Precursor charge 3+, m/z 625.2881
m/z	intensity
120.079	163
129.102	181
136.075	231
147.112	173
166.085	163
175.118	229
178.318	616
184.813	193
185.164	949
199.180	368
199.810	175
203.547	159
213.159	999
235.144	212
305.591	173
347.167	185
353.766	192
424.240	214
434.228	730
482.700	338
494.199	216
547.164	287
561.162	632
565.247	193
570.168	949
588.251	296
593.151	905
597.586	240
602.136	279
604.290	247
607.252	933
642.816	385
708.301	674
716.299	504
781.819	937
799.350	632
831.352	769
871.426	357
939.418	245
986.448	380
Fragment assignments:
ion	m/z
y1	175.118
y3	347.167
y5	607.252
y9 2+	565.247
y12 2+	708.301
y13 2+	781.819
y14 2+	831.352
b2	213.159
y14-CH4SO 2+	799.350
a2	185.164
Match: VLVM[Oxidation]ASQQQEHEMGDR - 0.70 or VLVMASQQQEHEM[Oxidation]GDR - 0.20
Positional isomers that this scan does not fully resolve.
Precursor neutral mass: 1872.842 Da

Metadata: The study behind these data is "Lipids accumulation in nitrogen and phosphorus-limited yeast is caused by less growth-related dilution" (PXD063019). Species listed for the study: Yarrowia lipolytica and Rhodotorula toruloides. Digestion protease: trypsin. Dissociation method: HCD.